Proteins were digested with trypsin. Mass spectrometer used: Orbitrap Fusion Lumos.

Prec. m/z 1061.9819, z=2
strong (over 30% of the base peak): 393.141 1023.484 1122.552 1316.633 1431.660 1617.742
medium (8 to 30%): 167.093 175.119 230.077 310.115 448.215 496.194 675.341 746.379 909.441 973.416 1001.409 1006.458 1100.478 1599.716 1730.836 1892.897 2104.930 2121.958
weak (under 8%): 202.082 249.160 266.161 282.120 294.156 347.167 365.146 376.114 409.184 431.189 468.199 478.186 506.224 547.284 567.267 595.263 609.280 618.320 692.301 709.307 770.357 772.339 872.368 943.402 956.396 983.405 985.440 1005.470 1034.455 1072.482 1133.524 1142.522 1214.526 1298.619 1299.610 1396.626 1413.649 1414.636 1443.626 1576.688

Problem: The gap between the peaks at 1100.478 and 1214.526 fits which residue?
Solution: The match is asparagine (N): gap 114.048, residue mass 114.043.

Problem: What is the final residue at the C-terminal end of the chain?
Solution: Arginine [R].

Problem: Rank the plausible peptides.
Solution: NDYIWDH(+57.02)VNYAGAVTGDR (0.90)

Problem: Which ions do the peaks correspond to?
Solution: 175.12 (y1); 202.08 (a2); 230.08 (b2); 266.16 (internal H(+57.02)V-CO); 282.12 (internal DH(+57.02)-CO); 294.16 (internal H(+57.02)V); 310.12 (internal DH(+57.02)); 347.17 (y3); 365.15 (a3); 376.11 (b3-NH3); 393.14 (b3); 409.18 (internal DH(+57.02)V); 431.19 (y4-NH3); 448.22 (y4); 496.19 (internal WDH(+57.02)); 506.22 (b4); 547.28 (y5); 595.26 (internal WDH(+57.02)V); 609.28 (internal IWDH(+57.02)); 618.32 (y6); 675.34 (y7); 692.30 (b5); 746.38 (y8); 909.44 (y9); 973.42 (a7); 983.41 (b7-H2O); 1001.41 (b7); 1005.47 (y10-H2O); 1006.46 (y10-NH3); 1023.48 (y10); 1072.48 (a8); 1100.48 (b8); 1122.55 (y11); 1214.53 (b9); 1298.62 (y12-H2O); 1299.61 (y12-NH3); 1316.63 (y12); 1413.65 (y13-H2O); 1414.64 (y13-NH3); 1431.66 (y13); 1576.69 (b13); 1599.72 (y14-H2O); 1617.74 (y14); 1730.84 (y15)

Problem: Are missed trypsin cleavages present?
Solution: Count: 0.